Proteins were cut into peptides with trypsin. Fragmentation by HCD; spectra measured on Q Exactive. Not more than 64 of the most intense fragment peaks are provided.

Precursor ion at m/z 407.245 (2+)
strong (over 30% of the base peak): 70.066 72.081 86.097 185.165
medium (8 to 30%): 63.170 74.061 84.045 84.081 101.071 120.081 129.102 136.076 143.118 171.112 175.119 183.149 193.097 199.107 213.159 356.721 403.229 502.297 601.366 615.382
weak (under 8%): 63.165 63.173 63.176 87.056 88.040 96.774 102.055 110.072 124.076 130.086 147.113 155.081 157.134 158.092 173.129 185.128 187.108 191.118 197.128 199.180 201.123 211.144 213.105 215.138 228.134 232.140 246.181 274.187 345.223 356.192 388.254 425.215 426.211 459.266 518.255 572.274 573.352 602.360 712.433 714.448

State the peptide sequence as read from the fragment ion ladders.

For precursor m/z 407.245 and charge 2+: neutral mass 812.475 Da.

y series read C-terminus first; origin at water plus a proton (19.018):
y1 175.119: +156.101 = R
y2 274.187: +99.068 = V
y3 403.229: +129.042 = E
y4 502.297: +99.068 = V
y5 615.382: +113.085 = L/I
y6 712.433: +97.051 = P
Spacing between the final y ion and MH+: 101.05 = T

Peptide matched to the spectrum: TPLVEVR, computed mass 812.476 Da. The ladders do not distinguish L from I.

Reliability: high, 99%
What each peak is: Imm-P at 70.066, Imm-V at 72.081, a1 at 74.061, Imm-E-H2O at 84.045, Imm-L/I at 86.097, Imm-E at 102.055, y1-NH3 at 158.092, a2 at 171.112, y1 at 175.119, internal PL-CO at 183.149, internal LV-CO at 185.165, b2 at 199.107, internal PL at 211.144, internal LV at 213.159, y2 at 274.187, y6++ at 356.721, y3 at 403.229, y4 at 502.297, y5 at 615.382, y6 at 712.433